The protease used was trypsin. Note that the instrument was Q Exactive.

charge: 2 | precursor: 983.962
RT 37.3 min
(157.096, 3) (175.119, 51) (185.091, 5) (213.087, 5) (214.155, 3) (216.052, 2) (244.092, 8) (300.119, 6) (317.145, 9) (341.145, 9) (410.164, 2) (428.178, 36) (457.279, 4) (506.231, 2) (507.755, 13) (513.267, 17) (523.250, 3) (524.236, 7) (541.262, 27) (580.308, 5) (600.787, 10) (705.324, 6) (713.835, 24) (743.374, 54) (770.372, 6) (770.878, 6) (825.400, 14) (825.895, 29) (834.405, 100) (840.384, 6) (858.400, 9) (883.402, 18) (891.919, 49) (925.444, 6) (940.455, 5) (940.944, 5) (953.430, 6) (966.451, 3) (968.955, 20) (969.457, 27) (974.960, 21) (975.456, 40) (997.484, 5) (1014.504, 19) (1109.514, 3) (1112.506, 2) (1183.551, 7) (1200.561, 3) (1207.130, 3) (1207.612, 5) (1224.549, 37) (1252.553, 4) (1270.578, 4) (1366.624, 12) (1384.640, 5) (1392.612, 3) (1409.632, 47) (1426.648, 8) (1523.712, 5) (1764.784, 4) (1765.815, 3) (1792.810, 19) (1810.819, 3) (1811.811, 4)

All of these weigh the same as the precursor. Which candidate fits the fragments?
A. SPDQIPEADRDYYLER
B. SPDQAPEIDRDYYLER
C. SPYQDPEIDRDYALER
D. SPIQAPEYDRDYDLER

Answer: A (SPDQIPEADRDYYLER). Ion matches (b and y): 21 for A, 16 for B, 5 for C and 6 for D.

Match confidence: almost certain
Ions assigned: 157.096 a2, 175.119 y1, 185.091 b2, 213.087 int(PD), 244.092 int(DQ), 300.119 b3, 341.145 int(PDQ), 410.164 b4-H2O, 428.178 b4, 513.267 a5, 523.250 b5-H2O, 524.236 b5-NH3, 541.262 b5, 580.308 y4, 600.787 y9++, 705.324 y11-NH3++, 713.835 y11++, 743.374 y5, 770.372 y12++, 770.878 y12++ isotope, 825.400 y13-H2O++, 825.895 y13-NH3++, 834.405 y13++, 840.384 y6-H2O, 858.400 y6, 883.402 y14-NH3++, 891.919 y14++, 940.455 y15++, 953.430 b9, 974.960 precursor-H2O++, 975.456 precursor-NH3++, 997.484 y7-NH3, 1014.504 y7, 1109.514 b10, 1112.506 y8-NH3, 1183.551 y9-NH3, 1200.561 y9, 1224.549 b11, 1409.632 y11-NH3, 1426.648 y11, 1765.815 y14-NH3, 1792.810 b15